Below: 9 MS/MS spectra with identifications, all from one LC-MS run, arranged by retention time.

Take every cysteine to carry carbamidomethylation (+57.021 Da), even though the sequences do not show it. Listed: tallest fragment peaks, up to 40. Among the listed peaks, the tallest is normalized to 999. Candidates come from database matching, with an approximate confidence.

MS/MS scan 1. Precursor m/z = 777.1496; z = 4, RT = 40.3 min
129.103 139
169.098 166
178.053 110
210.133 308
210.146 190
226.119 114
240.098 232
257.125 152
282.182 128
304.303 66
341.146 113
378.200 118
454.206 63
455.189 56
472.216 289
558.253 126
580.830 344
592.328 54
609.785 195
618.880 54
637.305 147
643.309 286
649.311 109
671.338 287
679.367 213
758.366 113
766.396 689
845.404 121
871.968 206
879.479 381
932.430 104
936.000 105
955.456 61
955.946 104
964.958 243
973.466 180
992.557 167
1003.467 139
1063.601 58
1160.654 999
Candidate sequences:
1) QSQKKNEADISSSANTQKPALLSSTLSSGK (good, 90%)
Assigned peaks: 129.103 [y1-H2O], 169.098 [internal PA], 282.182 [internal PAL], 378.200 [y4], 580.830 [y12^2], 592.328 [y6], 649.311 [b18^3], 679.367 [y7], 766.396 [y8], 845.404 [b16^2], 879.479 [y9], 964.958 [b18-NH3^2], 973.466 [b18^2], 992.557 [y10], 1063.601 [y11], 1160.654 [y12]

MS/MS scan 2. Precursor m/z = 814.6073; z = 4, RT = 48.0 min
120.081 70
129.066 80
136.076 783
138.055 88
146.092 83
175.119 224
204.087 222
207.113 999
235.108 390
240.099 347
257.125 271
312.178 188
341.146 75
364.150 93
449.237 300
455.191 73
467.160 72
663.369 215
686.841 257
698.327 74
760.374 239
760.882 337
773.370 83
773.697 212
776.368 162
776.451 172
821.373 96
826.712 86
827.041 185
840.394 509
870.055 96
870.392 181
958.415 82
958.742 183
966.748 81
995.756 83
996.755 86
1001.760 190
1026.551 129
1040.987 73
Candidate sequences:
1) TGEKAYECYECGKCFSQMSYLTIHHR (good, 90%)
Assigned peaks: 120.081 [imm. F], 136.076 [imm. Y], 175.119 [y1], 312.178 [y2], 364.150 [internal AYE], 449.237 [y3], 663.369 [y5], 686.841 [y11^2], 760.374 [y12^2], 760.882 [y12^2 isotope], 776.451 [y6], 840.394 [y13^2], 1026.551 [y8]

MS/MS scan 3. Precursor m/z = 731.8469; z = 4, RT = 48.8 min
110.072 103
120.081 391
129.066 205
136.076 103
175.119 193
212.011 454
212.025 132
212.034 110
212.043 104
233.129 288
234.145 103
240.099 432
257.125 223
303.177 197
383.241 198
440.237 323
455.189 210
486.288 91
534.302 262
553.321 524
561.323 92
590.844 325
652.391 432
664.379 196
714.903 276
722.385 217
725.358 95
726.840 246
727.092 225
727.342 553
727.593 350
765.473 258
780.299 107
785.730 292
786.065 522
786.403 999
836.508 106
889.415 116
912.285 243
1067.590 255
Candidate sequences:
1) [Carbamyl]-GEKPYECEDCGKTFIGSSALVIHQR (good, 90%)
Assigned peaks: 110.072 [imm. H], 120.081 [imm. F], 136.076 [imm. Y], 175.119 [y1], 303.177 [y2], 383.241 [y6^2], 440.237 [y3], 534.302 [y10^2], 553.321 [y4], 590.844 [y11^2], 652.391 [y5], 664.379 [y12^2], 714.903 [y13^2], 727.342 [p-H2O^4], 727.593 [p-NH3^4], 765.473 [y6], 836.508 [y7], 1067.590 [y10]

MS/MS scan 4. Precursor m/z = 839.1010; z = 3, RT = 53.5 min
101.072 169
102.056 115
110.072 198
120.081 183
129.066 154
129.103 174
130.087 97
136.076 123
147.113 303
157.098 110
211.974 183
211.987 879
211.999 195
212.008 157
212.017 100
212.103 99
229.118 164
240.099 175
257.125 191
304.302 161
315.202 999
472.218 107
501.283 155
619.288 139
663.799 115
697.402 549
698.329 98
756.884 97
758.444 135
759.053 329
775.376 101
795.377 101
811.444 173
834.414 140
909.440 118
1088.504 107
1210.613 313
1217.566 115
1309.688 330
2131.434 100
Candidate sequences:
1) [Acetyl]-DSTKQKTEFVVDNGLNPVWPAK (good, 90%)
Assigned peaks: 101.072 [imm. Q], 102.056 [imm. E], 120.081 [imm. F], 129.103 [y1-H2O], 130.087 [y1-NH3], 147.113 [y1], 212.103 [internal NP], 315.202 [y3], 472.218 [b8-NH3^2], 501.283 [y4], 697.402 [y6], 811.444 [y7], 1210.613 [y11], 1309.688 [y12]

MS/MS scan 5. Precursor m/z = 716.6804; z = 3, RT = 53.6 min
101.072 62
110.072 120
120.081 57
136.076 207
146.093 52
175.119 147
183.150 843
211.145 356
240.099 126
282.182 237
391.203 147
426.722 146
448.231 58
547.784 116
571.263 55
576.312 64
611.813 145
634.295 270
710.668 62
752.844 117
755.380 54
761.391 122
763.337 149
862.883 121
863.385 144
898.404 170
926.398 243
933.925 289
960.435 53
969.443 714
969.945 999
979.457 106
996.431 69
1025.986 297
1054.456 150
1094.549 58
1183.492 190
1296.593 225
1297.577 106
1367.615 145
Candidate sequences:
1) PLAAAYGHALEQYEGESWR (firm, 99%)
Assigned peaks: 101.072 [imm. Q], 110.072 [imm. H], 136.076 [imm. Y], 175.119 [y1], 183.150 [a2], 211.145 [b2], 282.182 [b3], 391.203 [b8^2], 426.722 [b9^2], 448.231 [y3], 547.784 [b11^2], 611.813 [b12^2], 634.295 [y5], 710.668 [p-H2O^3], 752.844 [y12^2], 763.337 [y6], 862.883 [y14^2], 863.385 [y14^2 isotope], 898.404 [y15^2], 926.398 [y7], 933.925 [y16^2], 960.435 [y17-H2O^2], 969.443 [y17^2], 969.945 [y17^2 isotope], 1025.986 [y18^2], 1054.456 [y8], 1183.492 [y9], 1296.593 [y10], 1367.615 [y11]

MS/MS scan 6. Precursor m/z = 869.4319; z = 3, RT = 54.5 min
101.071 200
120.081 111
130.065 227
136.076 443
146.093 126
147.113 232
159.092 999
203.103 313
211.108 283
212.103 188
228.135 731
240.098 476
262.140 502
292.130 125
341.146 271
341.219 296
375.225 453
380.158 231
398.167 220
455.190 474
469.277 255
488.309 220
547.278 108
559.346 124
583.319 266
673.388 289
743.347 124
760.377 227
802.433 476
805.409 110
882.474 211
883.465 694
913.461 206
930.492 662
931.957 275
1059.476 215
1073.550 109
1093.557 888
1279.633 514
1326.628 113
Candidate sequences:
1) NVDKVQLQNCKWYQENALLDK (good, 90%)
Assigned peaks: 101.071 [imm. Q], 136.076 [imm. Y], 147.113 [y1], 159.092 [imm. W], 228.135 [internal VQ], 262.140 [y2], 292.130 [internal YQ], 341.219 [internal VQL], 375.225 [y3], 469.277 [internal VQLQ], 488.309 [y4], 547.278 [y9^2], 559.346 [y5], 673.388 [y6], 802.433 [y7], 913.461 [y8-NH3], 930.492 [y8], 1093.557 [y9], 1279.633 [y10]

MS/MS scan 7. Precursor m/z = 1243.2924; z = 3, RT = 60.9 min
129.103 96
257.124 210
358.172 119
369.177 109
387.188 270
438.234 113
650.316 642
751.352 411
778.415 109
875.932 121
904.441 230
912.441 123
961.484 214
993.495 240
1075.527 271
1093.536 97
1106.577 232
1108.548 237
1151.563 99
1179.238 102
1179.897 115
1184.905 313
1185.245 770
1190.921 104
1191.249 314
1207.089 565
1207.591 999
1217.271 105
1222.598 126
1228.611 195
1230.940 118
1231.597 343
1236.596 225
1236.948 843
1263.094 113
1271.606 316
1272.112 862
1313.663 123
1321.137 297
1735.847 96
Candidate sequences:
1) STEAKITEVKVEPMTYLGSSQNEVLNTKPDYQK (good, 90%)
Assigned peaks: 129.103 [y1-H2O], 438.234 [y3], 650.316 [y5], 778.415 [y6], 875.932 [y15^2], 904.441 [y16^2], 993.495 [y8], 1106.577 [y9], 1207.089 [y21^2], 1207.591 [y21^2 isotope], 1263.094 [y22-NH3^2], 1271.606 [y22^2], 1272.112 [y22^2 isotope], 1321.137 [y23^2]

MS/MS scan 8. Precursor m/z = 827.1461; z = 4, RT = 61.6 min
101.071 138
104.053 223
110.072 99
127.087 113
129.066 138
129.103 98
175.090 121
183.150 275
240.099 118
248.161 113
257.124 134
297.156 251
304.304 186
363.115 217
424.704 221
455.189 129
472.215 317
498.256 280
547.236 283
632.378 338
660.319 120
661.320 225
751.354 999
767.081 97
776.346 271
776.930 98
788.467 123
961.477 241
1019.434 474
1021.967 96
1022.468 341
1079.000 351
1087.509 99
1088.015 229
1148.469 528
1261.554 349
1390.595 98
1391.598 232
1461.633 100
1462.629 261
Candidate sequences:
1) [Carbamyl]-SVSRAMCALLNSGGGVIKAEIENEDYSYTK (good, 90%)
Assigned peaks: 104.053 [imm. M], 129.103 [y1-H2O], 248.161 [y2], 363.115 [internal AMC], 498.256 [y4], 661.320 [y5], 776.346 [y6], 1019.434 [y8], 1021.967 [y19-NH3^2], 1079.000 [y20-NH3^2], 1087.509 [y20^2], 1088.015 [y20^2 isotope], 1148.469 [y9], 1261.554 [y10], 1390.595 [y11], 1461.633 [y12]

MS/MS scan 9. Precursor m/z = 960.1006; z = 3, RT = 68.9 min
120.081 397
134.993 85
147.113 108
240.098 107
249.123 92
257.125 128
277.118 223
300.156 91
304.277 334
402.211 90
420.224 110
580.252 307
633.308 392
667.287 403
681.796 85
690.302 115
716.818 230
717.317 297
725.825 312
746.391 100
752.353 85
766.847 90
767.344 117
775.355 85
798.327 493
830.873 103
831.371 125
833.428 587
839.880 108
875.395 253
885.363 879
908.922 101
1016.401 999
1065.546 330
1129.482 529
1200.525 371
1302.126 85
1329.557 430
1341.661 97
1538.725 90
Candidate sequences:
1) [Carbamyl]-WNKTAEKSDFEAVEALMSMSCSWK (firm, 99%)
Assigned peaks: 120.081 [imm. F], 147.113 [y1], 249.123 [internal FE-CO], 277.118 [internal FE], 300.156 [internal EAV], 402.211 [y3-H2O], 420.224 [y3], 580.252 [y4], 667.287 [y5], 681.796 [b11-NH3^2], 690.302 [b11^2], 716.818 [b12-H2O^2], 717.317 [b12-NH3^2], 725.825 [b12^2], 766.847 [b13-NH3^2], 767.344 [b13-NH3^2 isotope], 775.355 [b13^2], 798.327 [y6], 830.873 [b14-H2O^2], 831.371 [b14-NH3^2], 839.880 [b14^2], 875.395 [b15^2], 885.363 [y7], 1016.401 [y8], 1129.482 [y9], 1200.525 [y10], 1329.557 [y11]

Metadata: The sample material stems from Homo sapiens. Sample conditions: strain: U2OS; material: cells; method: Q Exactive HF; fraction: F4. The experiment used HCD for fragmentation.